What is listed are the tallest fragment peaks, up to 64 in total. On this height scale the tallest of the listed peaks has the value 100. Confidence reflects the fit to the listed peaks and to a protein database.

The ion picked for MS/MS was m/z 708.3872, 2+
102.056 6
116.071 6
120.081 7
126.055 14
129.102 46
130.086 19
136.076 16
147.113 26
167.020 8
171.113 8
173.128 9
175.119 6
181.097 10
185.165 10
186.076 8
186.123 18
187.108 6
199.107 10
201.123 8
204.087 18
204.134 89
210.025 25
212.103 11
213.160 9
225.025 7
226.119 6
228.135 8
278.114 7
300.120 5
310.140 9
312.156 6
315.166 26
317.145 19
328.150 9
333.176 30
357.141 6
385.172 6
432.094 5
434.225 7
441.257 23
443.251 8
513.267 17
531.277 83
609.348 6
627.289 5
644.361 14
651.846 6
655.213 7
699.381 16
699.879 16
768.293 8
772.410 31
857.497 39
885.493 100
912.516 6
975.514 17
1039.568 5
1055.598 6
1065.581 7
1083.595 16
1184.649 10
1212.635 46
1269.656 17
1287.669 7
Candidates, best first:
1. LGNRPAYLPTEGK (prob. 99%)
Mods: none | Calculated monoisotopic mass: 1414.7569 Da | Matched intensity: 77% | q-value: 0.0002 | From protein: Alpha-actinin (PLOB_00047588, A0ABN8PTB9) | Residues: 344-356 | Taxon: Porites lobata | Measured neutral mass: 1414.760 Da | Residues the ladder does not order: N3-R4, P5-A6
Interpreted peaks: b8 at 885.493, y2 at 204.134, y5 at 531.277, y1-H2O at 129.102, b11 at 1212.635, a8 at 857.497, b7 at 772.410, y3 at 333.176, y3-H2O at 315.166, y1 at 147.113, b4 at 441.257, y1-NH3 at 130.086, y2-H2O at 186.123, y9 at 975.514, b12 at 1269.656, y5-H2O at 513.267, precursor-H2O++ at 699.381, precursor-NH3++ at 699.879, immonium Y at 136.076, b10 at 1083.595, y6 at 644.361, int. PT at 199.107, int. PT-H2O at 181.097, a11 at 1184.649, int. PTE-H2O at 310.140, int. PTE at 328.150, b2 at 171.113, b8++ at 443.251, b10-H2O at 1065.581, y4 at 434.225, y2-NH3 at 187.108, immonium E at 102.056, int. PTEG at 385.172, a10 at 1055.598, b6 at 609.348, y12++ at 651.846

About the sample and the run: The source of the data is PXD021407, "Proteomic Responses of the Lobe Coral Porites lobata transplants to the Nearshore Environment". Sample organism: Porites lobata. Protease for the digest: trypsin. Mass spectrometer: Q Exactive. Fragmentation method: HCD.